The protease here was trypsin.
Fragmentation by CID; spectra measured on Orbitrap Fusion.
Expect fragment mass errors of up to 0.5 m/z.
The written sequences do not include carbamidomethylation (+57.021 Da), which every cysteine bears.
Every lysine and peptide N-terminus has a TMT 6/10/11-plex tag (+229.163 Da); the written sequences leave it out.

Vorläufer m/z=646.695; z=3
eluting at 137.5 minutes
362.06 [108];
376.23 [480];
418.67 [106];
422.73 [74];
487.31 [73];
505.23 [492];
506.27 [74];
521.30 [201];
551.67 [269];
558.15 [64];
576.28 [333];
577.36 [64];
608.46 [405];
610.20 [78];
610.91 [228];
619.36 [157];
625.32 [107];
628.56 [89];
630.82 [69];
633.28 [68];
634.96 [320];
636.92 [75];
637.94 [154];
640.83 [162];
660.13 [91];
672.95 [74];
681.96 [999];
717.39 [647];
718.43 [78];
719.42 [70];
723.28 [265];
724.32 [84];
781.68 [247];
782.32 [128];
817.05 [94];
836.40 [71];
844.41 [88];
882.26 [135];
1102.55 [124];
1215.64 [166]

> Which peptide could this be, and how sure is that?
1. LIQLM[Oxidation]EEIM[Oxidation]AEK [0.99]

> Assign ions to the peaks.
362.06: y4++
376.23: y1
418.67: y5++
422.73: b5++
505.23: y2
506.27: y2 isotope
551.67: b7++
576.28: y3
577.36: y3 isotope
608.46: b8++
640.83: parent-H2O+++
672.95: b9-H2O++
681.96: b9++
717.39: b10++
723.28: y4
724.32: y4 isotope
781.68: b11++
836.40: y5
844.41: b5
1102.55: b7
1215.64: b8

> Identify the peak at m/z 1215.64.
m/z 1215.64 represents b8, namely the first 8 residues (LIQLMEEI), charge 1+.

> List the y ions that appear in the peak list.
y1, y2, y3, y4 and y5.

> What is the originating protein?
Probable ATP-dependent RNA helicase DDX17 (DDX17, Q92841), residues 406 to 417.